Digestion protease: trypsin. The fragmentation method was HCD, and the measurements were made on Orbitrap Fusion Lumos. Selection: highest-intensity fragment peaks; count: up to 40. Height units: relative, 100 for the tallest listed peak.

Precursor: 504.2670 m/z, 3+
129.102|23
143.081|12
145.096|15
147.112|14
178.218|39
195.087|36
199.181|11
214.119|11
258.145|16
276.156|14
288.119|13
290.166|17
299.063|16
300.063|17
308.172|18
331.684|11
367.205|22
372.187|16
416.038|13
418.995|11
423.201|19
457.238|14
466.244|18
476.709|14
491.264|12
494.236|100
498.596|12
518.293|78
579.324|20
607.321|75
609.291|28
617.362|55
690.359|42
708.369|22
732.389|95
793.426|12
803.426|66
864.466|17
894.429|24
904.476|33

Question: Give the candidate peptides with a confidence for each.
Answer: GHLDALTADVK[+114.0429]EK
P(correct): 99%
Alternative assignments: nothing close

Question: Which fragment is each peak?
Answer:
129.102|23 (y1-H2O+)
143.081|12 (unassigned)
145.096|15 (unassigned)
147.112|14 (y1+)
178.218|39 (unassigned)
195.087|36 (b2+)
199.181|11 (unassigned)
214.119|11 (unassigned)
258.145|16 (y2-H2O+)
276.156|14 (y2+)
288.119|13 (int TAD)
290.166|17 (unassigned)
299.063|16 (unassigned)
300.063|17 (unassigned)
308.172|18 (b3+)
331.684|11 (unassigned)
367.205|22 (unassigned)
372.187|16 (int K[+114.0429]E)
416.038|13 (unassigned)
418.995|11 (unassigned)
423.201|19 (b4+)
457.238|14 (int DVK[+114.0429])
466.244|18 (a5+)
476.709|14 (unassigned)
491.264|12 (unassigned)
494.236|100 (b5+)
498.596|12 (precursor-NH3+++)
518.293|78 (y3+)
579.324|20 (a6+)
607.321|75 (b6+)
609.291|28 (unassigned)
617.362|55 (y4+)
690.359|42 (b7-H2O+)
708.369|22 (b7+)
732.389|95 (y5+)
793.426|12 (unassigned)
803.426|66 (y6+)
864.466|17 (unassigned)
894.429|24 (b9+)
904.476|33 (y7+)

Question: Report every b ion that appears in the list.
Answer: b2, b3, b4, b5, b6, b7 and b9.